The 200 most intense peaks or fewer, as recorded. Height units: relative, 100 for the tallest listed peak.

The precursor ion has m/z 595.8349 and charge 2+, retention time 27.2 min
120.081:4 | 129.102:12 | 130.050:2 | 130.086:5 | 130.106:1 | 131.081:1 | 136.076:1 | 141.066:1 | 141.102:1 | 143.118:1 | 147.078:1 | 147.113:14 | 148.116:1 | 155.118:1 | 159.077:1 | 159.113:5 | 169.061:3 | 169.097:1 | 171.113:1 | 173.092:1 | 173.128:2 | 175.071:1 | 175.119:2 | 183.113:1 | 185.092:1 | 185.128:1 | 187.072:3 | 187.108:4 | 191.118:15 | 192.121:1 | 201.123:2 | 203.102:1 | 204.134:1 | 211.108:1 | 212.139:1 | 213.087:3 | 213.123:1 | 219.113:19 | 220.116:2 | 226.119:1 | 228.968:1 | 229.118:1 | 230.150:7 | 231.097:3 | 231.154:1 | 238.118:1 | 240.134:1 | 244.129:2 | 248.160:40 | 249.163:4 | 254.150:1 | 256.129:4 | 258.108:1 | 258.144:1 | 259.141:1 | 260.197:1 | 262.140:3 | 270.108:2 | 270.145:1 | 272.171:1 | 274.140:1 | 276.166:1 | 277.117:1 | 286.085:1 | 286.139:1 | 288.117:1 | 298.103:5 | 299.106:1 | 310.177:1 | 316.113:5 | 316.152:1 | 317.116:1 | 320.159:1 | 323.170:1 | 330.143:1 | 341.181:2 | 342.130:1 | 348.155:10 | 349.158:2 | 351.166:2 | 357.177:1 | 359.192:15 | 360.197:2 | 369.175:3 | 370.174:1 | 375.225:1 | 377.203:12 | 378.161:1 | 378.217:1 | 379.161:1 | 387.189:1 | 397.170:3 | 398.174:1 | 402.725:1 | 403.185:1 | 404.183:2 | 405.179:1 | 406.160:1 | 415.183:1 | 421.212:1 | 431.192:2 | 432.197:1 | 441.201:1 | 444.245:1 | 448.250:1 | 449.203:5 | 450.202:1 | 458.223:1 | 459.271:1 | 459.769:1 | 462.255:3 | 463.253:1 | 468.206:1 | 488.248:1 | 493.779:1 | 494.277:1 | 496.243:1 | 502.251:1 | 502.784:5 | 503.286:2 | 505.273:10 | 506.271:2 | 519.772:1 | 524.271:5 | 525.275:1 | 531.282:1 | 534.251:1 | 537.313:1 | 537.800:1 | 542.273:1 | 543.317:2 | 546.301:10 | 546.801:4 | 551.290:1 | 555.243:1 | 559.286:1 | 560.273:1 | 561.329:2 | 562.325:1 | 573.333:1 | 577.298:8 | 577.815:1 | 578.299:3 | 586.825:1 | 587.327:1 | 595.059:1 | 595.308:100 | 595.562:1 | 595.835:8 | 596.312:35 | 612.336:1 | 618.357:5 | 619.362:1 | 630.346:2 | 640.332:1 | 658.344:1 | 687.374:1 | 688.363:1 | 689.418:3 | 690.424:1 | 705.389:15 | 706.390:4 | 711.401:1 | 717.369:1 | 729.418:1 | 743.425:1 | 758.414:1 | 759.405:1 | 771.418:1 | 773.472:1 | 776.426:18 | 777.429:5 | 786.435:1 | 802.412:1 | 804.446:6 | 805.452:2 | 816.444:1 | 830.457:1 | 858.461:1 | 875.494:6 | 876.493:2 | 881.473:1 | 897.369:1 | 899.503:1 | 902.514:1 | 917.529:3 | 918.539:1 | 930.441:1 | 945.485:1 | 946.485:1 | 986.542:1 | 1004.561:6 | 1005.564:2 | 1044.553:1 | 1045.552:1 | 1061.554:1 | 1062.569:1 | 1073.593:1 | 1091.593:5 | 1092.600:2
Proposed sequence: VSSLDKVSLDK (0.99)
Modified residues: none; Formula: C51H91N13O19; Matched intensity: 22%; Bonds covered: 10 of 10; Neutral mass: 1189.655 Da; Residues the ladder does not order: none
Marked peaks:
129.102: y1-H2O
130.086: y1-NH3
130.106: y1-H2O isotope
147.113: y1
148.116: y1 isotope
159.113: a2
169.097: b2-H2O
187.108: b2
244.129: y2-H2O
256.129: b3-H2O
262.140: y2
274.140: b3
316.152: internal-SLD
375.225: y3
402.725: y7++
403.185: internal-SSLD
444.245: y4-H2O
459.271: y8++
459.769: y8++ isotope
462.255: y4
493.779: y9-H2O++
494.277: y9-H2O++ isotope
502.251: b5
502.784: y9++
503.286: y9++ isotope
543.317: y5-H2O
546.301: y10++
546.801: y10++ isotope
561.329: y5
586.825: parent-H2O++
587.327: parent-H2O++ isotope
595.835: parent++
612.336: b6-H2O
630.346: b6
689.418: y6
690.424: y6 isotope
711.401: b7-H2O
729.418: b7
786.435: y7-H2O
804.446: y7
805.452: y7 isotope
816.444: b8
917.529: y8
918.539: y8 isotope
986.542: y9-H2O
1004.561: y9
1005.564: y9 isotope
1044.553: b10
1045.552: b10 isotope
1073.593: y10-H2O
1091.593: y10
1092.600: y10 isotope

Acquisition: Sample details: organism: Metallosphaera javensis; material: whole cells; treatment: none (host monoculture). Digest: trypsin. The instrument was Orbitrap Exploris 480, and the fragmentation method was HCD.